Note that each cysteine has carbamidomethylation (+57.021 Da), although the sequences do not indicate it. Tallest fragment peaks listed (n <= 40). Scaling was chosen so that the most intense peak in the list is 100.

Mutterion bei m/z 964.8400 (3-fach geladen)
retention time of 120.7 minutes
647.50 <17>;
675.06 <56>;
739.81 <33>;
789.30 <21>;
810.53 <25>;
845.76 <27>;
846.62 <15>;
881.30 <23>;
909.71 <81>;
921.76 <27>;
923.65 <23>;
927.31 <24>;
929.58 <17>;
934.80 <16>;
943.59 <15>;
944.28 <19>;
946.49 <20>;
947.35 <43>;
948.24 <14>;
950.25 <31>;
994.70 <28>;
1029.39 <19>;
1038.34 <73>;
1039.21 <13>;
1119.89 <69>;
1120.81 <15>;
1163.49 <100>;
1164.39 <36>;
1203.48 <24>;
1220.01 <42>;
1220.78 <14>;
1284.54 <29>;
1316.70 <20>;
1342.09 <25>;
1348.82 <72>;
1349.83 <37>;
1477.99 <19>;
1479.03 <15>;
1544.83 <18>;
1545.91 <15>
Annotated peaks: 647.50: y6, 810.53: y7 +Y, 923.65: y8 +L, 994.70: y9 +A, 1348.82: y13, 675.06: y13++, 1477.99: y14 +E, 739.81: y14++, 789.30: y15++ +V, 845.76: y16++ +L, 881.30: y17++ +A, 909.71: y18++ +G, 1038.34: y20++ +EQ, 1119.89: y21++ +Y, 1163.49: y22++ +S, 1220.01: y23++ +L, 1284.54: y24++ +E, 1342.09: y25++ +D, 927.31: y26+++ +P, 947.35: b8, 1203.48: b11 +QGA, 1316.70: b12 +L, 1544.83: b14 +VE, 950.25: b18++, 929.58: b8-H2O, 948.24: b8 13C, 1349.83: y13 13C, 1479.03: y14 13C, 1545.91: b14 13C
Suggested sequence: LPDELSYEQGALVEPSAVALYAVRSSK (prob. 0.99)
Chemical formula: C129H206N32O43
Calculated mass: 2891.4917 Da
Bond coverage: 18 of 26
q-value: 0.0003
Protein match: (R,R)-butanediol dehydrogenase (bdhA, O34788)
Precursor neutral mass: 2891.498 Da
Residues the ladder does not order: P15-V18, A22-K27

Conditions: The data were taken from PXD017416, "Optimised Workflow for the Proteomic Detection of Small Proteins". Sample origin: Bacillus subtilis subsp. subtilis str. 168. The sample: strain: 168 trp+; material: cells; extract: Lys-C digest; method: LTQ Orbitrap Elite, CID. Note that fragmentation was by CID. The fragment scans are low resolution (about ±0.5 m/z).